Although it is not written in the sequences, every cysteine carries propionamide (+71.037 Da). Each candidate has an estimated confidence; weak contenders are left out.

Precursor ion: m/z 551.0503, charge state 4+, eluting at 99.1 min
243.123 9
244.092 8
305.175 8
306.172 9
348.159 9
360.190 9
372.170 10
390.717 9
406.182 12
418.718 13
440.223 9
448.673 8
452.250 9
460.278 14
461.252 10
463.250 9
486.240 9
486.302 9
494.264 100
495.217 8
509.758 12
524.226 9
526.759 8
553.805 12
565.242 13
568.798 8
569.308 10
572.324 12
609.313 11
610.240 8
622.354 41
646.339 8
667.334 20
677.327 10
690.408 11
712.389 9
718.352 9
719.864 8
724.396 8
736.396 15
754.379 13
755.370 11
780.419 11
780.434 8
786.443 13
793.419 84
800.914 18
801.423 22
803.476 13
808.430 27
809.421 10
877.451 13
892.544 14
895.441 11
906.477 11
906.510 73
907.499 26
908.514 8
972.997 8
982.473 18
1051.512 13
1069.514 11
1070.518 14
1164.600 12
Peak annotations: 494.26 [y4] | 622.35 [y5] | 736.40 [y6] | 793.42 [y7] | 906.51 [y8] | 553.81 [y10²⁺] | 800.91 [y14²⁺] | 360.19 [y6-NH3²⁺] | 1164.60 [b11-H2O] | 724.40 [b14-H2O²⁺] | 495.22 [int. HEID]
Proposed peptide: LSSSIIHEIDSILGNKPYSK
Probability: 90%
Mods: none
Molecular formula: C98H161N25O32
Calculated mass: 2200.1739 Da
Matched intensity: 39%
Bond coverage: 7 of 19
Source protein: Voltage-gated potassium channel subunit beta-2 (KCNAB2, Q13303)
Protein positions: 343-362
Organism: Homo sapiens
Residues the ladder does not order: L1-I6, H7-D10, S11-I12, P17-K20

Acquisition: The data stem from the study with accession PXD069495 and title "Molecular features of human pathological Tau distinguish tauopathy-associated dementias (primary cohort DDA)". The sample was taken from Homo sapiens. Sample details: material: cerebral cortex; clinical group: chronic traumatic encephalopathy; extract: sarkosyl-insoluble fraction. Enzyme: trypsin. Data acquired on timsTOF Pro.